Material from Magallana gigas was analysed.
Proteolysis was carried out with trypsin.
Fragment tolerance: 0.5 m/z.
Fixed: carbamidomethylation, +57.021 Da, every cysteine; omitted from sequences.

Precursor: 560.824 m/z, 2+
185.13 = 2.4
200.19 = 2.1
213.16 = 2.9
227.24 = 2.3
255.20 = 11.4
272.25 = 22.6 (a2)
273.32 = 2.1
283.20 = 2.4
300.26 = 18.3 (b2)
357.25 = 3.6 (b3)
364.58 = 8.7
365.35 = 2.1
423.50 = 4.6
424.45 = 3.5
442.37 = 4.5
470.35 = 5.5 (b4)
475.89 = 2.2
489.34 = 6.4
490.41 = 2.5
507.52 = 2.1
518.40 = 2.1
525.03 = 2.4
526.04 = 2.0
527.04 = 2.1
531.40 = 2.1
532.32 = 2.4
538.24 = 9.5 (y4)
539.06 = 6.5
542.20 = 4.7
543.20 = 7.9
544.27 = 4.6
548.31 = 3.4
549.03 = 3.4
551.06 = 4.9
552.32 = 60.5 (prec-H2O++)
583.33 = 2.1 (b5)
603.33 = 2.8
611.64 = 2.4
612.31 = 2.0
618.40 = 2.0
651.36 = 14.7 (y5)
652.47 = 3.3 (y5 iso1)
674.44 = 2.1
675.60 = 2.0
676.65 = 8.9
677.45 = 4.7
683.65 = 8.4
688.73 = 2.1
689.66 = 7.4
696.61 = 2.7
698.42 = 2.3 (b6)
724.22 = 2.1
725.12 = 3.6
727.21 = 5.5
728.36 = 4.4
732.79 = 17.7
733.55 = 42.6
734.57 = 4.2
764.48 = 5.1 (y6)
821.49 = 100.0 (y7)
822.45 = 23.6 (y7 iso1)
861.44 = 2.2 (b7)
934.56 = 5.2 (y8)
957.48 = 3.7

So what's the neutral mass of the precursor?
Evaluating 2 × (m/z − 1.00728) gives 1119.633 Da.

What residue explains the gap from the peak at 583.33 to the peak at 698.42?
The step is 115.09; aspartate (D) has residue mass 115.03 and matches it.

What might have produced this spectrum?
WLGLIDYLK
Estimated confidence: 99%
Alternatives: nothing close

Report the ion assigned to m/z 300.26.
m/z 300.26: b2, the first 2 residues (WL), charge 1+.